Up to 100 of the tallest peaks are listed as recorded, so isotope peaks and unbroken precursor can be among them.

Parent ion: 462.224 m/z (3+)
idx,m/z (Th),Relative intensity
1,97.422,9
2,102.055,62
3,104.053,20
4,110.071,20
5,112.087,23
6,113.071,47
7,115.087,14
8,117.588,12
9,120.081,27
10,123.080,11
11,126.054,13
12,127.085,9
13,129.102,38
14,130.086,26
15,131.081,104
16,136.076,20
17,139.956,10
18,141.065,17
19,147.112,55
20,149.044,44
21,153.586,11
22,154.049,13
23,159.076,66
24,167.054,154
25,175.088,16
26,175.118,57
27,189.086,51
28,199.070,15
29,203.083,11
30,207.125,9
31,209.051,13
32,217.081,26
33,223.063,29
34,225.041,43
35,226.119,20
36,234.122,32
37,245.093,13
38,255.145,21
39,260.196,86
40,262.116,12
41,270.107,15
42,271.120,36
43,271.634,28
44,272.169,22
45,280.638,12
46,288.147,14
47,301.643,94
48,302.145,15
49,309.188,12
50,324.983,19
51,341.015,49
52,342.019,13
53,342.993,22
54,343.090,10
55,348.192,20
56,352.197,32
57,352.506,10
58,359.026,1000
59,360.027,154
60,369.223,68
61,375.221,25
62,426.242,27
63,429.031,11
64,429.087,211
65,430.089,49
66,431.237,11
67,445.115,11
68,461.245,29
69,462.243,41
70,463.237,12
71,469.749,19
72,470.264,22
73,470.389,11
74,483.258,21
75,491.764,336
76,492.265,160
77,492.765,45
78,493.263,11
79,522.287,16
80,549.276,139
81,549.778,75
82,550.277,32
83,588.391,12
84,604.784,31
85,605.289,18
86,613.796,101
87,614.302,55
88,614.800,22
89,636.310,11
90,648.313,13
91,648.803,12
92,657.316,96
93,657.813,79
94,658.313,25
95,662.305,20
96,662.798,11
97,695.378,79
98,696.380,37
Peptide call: ASEDMRPQTPPR
ID confidence: secure
Mods: none
Theoretical neutral mass: 1383.6565 Da
Matched intensity: 40%
Cleavages seen: 10 of 11
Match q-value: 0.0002
Protein: corrinoid adenosyltransferase (NITMOv2_1603, A0A0K2GBQ9)
Organism: Nitrospira moscoviensis
Order not shown by the fragments: P7-Q8
Peak annotations: 102.055 is imm E, 104.053 is imm M, 112.087 is imm R-NH3, 131.081 is a2, 141.065 is b2-H2O, 159.076 is b2, 175.118 is y1, 255.145 is y2-NH3, 270.107 is b3-H2O, 272.169 is y2, 348.192 is y6²⁺, 352.197 is y3-NH3, 369.223 is y3, 426.242 is y7²⁺, 470.264 is y4, 491.764 is y8²⁺, 492.265 is y8²⁺ iso1, 492.765 is y8²⁺ iso2, 493.263 is y8²⁺ iso3, 549.276 is y9²⁺, 549.778 is y9²⁺ iso1, 550.277 is y9²⁺ iso2, 604.784 is y10-H2O²⁺, 605.289 is y10-H2O²⁺ iso1, 613.796 is y10²⁺, 614.302 is y10²⁺ iso1, 614.800 is y10²⁺ iso2, 648.313 is y11-H2O²⁺, 648.803 is y11-NH3²⁺, 657.316 is y11²⁺, 657.813 is y11²⁺ iso1, 658.313 is y11²⁺ iso2, 695.378 is y6, 696.380 is y6 iso1

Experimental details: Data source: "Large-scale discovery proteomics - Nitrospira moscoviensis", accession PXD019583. Taxonomy: Nitrospira moscoviensis. Recorded for this sample: run type: fraction series; strain: M-1; genome: NZ_CP011801.1; material: cells; medium: NOB mineral salts medium with nitrite; setting: membrane bioreactor, steady state; extract: soluble protein fraction, high pH reversed-phase fractionated; fraction: high pH fraction 2. For digestion, trypsin was used. Note that the instrument was Q Exactive.